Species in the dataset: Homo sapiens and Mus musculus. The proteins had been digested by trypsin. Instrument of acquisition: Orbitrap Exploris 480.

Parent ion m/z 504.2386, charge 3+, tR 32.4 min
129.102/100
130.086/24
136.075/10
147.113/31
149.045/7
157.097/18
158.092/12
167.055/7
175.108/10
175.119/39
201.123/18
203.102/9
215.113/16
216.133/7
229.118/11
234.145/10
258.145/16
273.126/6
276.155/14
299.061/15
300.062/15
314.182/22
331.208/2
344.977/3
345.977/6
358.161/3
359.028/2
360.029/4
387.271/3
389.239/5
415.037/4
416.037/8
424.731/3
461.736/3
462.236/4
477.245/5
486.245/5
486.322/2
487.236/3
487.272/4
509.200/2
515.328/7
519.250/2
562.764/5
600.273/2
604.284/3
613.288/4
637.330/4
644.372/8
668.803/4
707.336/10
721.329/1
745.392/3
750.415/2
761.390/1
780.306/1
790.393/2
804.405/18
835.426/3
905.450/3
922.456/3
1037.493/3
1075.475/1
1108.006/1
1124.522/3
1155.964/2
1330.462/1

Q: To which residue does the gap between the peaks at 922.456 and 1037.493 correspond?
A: The peaks are 115.037 apart, matching aspartate (D) with residue mass 115.027.

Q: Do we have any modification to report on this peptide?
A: No, none.

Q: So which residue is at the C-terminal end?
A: K, that is, lysine.

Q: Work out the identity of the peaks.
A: 129.102 -> a2+ | 130.086 -> y1-NH3+ | 147.113 -> y1+ | 157.097 -> b2+ | 201.123 -> internal-VE-CO | 216.133 -> y2-H2O+ | 229.118 -> internal-VE | 234.145 -> y2+ | 258.145 -> a3+ | 461.736 -> y8++ | 477.245 -> y4+ | 519.250 -> y9++ | 562.764 -> y10++ | 604.284 -> y11-H2O++ | 613.288 -> y11++ | 668.803 -> y12-H2O++ | 707.336 -> y6+ | 835.426 -> y7+ | 922.456 -> y8+ | 1037.493 -> y9+ | 1124.522 -> y10+

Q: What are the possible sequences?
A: GVETSDSKTEGWSK (99%)

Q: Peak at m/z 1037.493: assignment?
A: The ion y9+ gives the peak at m/z 1037.493; it corresponds to the last 9 residues (DSKTEGWSK), charge 1+.

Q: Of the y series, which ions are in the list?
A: y1, y2, y4, y6, y7, y8, y9, y10 and y11.

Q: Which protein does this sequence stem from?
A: Splicing factor 45 (RBM17, Q96I25, Homo sapiens), residues 8 to 21; the same sequence is also encoded elsewhere (other genes: 1).